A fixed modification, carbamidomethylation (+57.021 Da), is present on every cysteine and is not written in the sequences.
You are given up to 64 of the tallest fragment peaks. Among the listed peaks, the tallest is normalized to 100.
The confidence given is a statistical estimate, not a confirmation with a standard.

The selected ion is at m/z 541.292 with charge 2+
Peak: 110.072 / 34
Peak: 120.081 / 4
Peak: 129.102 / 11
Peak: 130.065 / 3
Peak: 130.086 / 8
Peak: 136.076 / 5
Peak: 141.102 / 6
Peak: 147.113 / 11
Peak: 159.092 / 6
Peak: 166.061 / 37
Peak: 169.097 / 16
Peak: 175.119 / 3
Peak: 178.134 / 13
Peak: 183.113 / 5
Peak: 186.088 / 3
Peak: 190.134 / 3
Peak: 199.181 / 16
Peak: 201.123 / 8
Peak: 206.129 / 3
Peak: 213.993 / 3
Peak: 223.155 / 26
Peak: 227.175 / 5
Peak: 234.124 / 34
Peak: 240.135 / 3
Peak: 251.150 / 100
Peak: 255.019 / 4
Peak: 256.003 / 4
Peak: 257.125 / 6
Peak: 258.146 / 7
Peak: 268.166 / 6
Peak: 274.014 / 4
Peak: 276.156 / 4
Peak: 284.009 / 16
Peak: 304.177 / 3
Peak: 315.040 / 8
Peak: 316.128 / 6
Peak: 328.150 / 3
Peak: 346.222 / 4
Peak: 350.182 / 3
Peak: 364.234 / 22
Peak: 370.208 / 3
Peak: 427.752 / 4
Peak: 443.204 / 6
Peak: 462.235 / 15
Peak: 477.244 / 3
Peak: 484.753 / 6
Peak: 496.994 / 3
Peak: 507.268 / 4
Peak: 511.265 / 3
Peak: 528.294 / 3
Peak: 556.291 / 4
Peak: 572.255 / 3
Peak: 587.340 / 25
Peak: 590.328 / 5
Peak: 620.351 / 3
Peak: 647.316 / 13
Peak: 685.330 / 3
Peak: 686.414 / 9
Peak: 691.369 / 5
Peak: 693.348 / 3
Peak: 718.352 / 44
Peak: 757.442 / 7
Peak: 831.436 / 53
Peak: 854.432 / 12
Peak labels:
  147.113 y1 +K
  276.156 y2 +E
  462.235 y3 +W
  647.316 y5 +GQ
  718.352 y6 +A
  831.436 y7 +L
  484.753 y8^2 +H
  251.150 b2 +IH
  364.234 b3 +L
  620.351 b6 +AGQ
  129.102 y1-H2O
  130.086 y1-NH3
  258.146 y2-H2O
  346.222 b3-H2O
  223.155 a2
  186.088 int. GQ
  257.125 int. AGQ
  316.128 int. WE
  370.208 int. LAGQ
  443.204 int. AGQW
  110.072 imm. H
  159.092 imm. W
Putative peptide: IHLAGQWEK, confident, 99%
PTMs: none
Monoisotopic mass: 1080.5716 Da
Bond coverage: 7 of 8
From protein: Coiled-coil domain-containing protein 22 (CCDC22, O60826)
Protein positions: 415-423
Observed mass: 1080.569 Da

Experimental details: Sample organism: Homo sapiens. Spectra were acquired by HCD fragmentation.